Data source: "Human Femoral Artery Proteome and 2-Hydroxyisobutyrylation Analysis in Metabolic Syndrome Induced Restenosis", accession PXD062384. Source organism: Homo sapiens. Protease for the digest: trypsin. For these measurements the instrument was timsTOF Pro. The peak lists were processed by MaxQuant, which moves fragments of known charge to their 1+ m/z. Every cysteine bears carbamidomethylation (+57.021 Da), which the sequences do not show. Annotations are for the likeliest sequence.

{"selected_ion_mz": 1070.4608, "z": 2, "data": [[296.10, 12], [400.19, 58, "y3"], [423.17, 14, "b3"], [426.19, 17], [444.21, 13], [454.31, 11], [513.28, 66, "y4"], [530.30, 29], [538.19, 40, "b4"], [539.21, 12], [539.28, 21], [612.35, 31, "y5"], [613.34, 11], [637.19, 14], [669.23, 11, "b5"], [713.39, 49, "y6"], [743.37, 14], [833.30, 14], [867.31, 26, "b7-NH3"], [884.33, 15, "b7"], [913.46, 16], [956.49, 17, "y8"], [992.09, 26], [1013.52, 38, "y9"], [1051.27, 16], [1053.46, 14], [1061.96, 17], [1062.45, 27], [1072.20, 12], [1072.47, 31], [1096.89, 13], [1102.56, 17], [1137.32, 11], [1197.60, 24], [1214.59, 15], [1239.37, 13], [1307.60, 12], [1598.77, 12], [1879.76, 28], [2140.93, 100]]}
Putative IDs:
* VYCDMNTENGGWTVIQN[Ammonia-loss]R - 50%
* VYCDMNTENGGWTVIQ[Ammonia-loss]NR - 25%
* something unlisted - 25%
Positional isomers that this scan does not fully resolve.
Precursor neutral mass: 2138.907 Da